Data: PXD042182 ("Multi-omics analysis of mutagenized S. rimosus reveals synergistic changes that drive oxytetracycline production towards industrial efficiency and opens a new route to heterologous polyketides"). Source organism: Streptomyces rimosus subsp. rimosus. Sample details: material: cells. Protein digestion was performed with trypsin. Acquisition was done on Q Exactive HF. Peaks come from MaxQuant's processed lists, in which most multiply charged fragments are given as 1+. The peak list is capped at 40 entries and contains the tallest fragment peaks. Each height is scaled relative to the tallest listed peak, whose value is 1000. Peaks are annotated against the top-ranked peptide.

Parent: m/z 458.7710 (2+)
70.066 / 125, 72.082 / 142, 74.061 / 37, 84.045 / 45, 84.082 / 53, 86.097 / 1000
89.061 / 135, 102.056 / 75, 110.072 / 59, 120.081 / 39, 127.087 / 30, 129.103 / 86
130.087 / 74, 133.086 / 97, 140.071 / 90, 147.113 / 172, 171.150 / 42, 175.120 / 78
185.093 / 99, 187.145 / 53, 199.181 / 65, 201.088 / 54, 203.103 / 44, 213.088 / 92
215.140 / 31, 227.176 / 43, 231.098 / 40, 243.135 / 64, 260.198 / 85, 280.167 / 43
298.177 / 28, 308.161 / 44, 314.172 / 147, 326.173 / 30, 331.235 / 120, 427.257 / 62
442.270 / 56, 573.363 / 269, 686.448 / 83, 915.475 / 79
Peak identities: [(74.061, "immonium T"), (84.045, "immonium E-H2O"), (84.082, "immonium K-NH3"), (86.097, "immonium L/I"), (102.056, "a1"), (129.103, "y1-H2O"), (130.087, "y1-NH3"), (147.113, "y1"), (187.145, "int. TI-CO"), (199.181, "int. IL-CO"), (201.088, "int. EA"), (203.103, "a2"), (213.088, "b2-H2O"), (215.140, "int. TI"), (227.176, "int. IL"), (231.098, "b2"), (243.135, "int. LE"), (260.198, "y2"), (314.172, "int. LEA"), (326.173, "b3-H2O"), (331.235, "y3"), (427.257, "int. ILEA"), (442.270, "y4-H2O"), (573.363, "y5"), (686.448, "y6")]
Call: ETILEAIK
ID confidence: 99%
Competing matches: none in contention
Calculated monoisotopic mass: 915.5277 Da | Precursor mass error: -0.3 ppm | Backbone bonds with an ion: 5 of 7 | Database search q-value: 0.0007 | From protein: Alkyl hydroperoxide reductase AhpD (ahpD2, A0ABY3Z023) | Organism: Streptomyces rimosus